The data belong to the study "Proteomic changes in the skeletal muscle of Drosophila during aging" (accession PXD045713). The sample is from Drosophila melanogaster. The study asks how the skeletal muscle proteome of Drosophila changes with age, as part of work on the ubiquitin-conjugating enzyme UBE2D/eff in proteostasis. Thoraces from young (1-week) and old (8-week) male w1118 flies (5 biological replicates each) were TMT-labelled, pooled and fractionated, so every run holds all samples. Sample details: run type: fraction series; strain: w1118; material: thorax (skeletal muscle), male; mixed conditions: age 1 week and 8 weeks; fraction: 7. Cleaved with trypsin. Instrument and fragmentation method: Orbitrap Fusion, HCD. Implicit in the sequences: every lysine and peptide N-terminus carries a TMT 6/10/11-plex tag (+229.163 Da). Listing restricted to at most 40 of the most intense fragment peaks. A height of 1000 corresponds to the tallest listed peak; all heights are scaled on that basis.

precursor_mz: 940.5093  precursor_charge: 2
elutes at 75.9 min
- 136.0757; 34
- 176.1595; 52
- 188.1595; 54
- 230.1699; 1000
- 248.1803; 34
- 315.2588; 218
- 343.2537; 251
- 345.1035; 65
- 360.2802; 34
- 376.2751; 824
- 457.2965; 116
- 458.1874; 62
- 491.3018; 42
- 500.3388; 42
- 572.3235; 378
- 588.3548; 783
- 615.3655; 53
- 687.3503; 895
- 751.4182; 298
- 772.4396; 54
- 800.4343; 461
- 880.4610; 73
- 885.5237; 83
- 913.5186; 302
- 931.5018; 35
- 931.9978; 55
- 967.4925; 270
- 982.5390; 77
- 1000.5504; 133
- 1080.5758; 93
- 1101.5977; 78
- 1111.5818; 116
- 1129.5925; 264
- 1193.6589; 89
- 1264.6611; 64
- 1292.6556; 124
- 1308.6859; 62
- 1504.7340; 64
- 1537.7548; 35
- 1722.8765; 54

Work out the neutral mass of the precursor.
Take the m/z, subtract 1.00728, multiply what remains by 2, and you get 1879.004 Da.

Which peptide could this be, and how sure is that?
INDDLISEYPDK (0.99)

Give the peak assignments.
imm Y: 136.0757
cleaved tag: 230.1699
a1+: 315.2588
b1+: 343.2537
internal NDD: 345.1035
y1+: 376.2751
b2+: 457.2965
internal NDDL: 458.1874
y2+: 491.3018
b3+: 572.3235
y3+: 588.3548
b4+: 687.3503
y4+: 751.4182
a5+: 772.4396
b5+: 800.4343
y5+: 880.4610
a6+: 885.5237
b6+: 913.5186
precursor-H2O++: 931.5018
precursor-NH3++: 931.9978
y6+: 967.4925
b7-H2O+: 982.5390
b7+: 1000.5504
y7+: 1080.5758
a8+: 1101.5977
b8-H2O+: 1111.5818
b8+: 1129.5925
y8+: 1193.6589
a9+: 1264.6611
b9+: 1292.6556
y9+: 1308.6859
b11+: 1504.7340
y11+: 1537.7548